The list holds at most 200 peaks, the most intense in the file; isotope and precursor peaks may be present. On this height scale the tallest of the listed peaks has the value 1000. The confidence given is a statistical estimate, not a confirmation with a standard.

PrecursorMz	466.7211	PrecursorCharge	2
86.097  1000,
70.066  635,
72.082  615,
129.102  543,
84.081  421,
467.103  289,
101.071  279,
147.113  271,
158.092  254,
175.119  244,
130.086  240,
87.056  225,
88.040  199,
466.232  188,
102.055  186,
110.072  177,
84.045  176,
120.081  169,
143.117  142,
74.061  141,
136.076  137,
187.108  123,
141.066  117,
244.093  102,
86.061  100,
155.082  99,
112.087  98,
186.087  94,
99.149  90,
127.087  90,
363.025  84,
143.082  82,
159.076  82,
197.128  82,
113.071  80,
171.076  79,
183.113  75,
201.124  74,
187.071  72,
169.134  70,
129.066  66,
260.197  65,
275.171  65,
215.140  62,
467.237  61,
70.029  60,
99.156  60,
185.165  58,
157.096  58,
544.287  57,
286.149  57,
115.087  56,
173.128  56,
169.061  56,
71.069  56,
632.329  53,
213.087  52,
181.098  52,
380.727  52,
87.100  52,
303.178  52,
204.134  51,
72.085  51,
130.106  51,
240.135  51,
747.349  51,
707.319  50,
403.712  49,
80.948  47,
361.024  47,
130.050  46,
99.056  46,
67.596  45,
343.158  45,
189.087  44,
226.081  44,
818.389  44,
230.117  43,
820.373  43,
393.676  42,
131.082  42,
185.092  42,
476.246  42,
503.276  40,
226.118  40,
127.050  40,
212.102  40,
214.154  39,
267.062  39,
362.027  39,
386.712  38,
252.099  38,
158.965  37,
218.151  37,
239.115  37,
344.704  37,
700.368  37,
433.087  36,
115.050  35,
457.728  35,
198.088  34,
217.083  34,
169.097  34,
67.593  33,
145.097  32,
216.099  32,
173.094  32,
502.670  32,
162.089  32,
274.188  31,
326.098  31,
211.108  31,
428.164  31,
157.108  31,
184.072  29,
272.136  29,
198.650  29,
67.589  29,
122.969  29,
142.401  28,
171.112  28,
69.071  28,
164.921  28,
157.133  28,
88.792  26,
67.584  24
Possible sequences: {"NADENELK": "almost certain"}
Modified residues: none
Formula: C37H61N11O17
Mass error: +3.2 ppm
Bond coverage: 5 of 7
Precursor neutral mass: 931.428 Da
Residues whose order the peaks leave open: E4-E6
Assigned peaks:
86.097,imm(L/I)
129.102,y1-H2O
84.081,imm(K-NH3)
147.113,y1
158.092,a2
130.086,y1-NH3
87.056,a1
88.040,imm(D)
102.055,imm(E)
84.045,imm(E-H2O)
186.087,b2
260.197,y2
169.061,b2-NH3
632.329,y5
87.100,imm(L/I) iso1
130.106,y1-H2O iso1
747.349,y6
818.389,y7

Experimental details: Protein cleavage by trypsin. Fragmentation technique: HCD.